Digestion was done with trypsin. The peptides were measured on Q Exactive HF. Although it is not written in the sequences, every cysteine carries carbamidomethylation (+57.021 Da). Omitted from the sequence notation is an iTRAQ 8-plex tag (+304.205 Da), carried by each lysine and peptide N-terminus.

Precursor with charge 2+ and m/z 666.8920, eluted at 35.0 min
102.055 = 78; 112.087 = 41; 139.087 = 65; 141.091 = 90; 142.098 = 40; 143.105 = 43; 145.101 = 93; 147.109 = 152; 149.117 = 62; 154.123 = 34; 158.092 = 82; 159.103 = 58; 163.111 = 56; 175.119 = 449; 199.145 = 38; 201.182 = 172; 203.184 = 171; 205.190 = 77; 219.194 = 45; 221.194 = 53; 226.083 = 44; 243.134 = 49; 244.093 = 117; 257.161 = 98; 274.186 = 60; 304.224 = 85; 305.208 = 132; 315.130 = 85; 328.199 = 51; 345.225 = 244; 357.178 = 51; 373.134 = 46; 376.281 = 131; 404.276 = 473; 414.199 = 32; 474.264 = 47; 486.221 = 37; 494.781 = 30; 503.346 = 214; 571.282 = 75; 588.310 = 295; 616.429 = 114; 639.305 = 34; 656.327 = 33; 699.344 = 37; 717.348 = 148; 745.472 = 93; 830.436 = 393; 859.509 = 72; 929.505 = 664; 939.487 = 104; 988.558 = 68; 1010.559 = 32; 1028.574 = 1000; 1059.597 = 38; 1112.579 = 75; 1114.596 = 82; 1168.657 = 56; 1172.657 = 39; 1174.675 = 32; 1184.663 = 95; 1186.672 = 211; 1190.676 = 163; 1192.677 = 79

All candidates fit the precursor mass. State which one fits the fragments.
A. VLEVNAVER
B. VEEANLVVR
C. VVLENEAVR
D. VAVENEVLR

Selected: C, VVLENEAVR. For the b and y ions, the match counts are 7 for A, 5 for B, 15 for C and 3 for D.

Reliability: high
Annotated peaks: 102.055 is immonium E; 112.087 is immonium R-NH3; 158.092 is y1-NH3; 175.119 is y1; 226.083 is internal EN-H2O; 243.134 is internal LE; 244.093 is internal EN; 257.161 is y2-NH3; 274.186 is y2; 315.130 is internal NEA; 328.199 is y3-NH3; 345.225 is y3; 357.178 is internal LEN; 373.134 is internal ENE; 376.281 is a1; 404.276 is b1; 414.199 is internal NEAV; 474.264 is y4; 486.221 is internal LENE; 503.346 is b2; 571.282 is y5-NH3; 588.310 is y5; 616.429 is b3; 699.344 is y6-H2O; 717.348 is y6; 745.472 is b4; 830.436 is y7; 859.509 is b5; 929.505 is y8; 988.558 is b6; 1059.597 is b7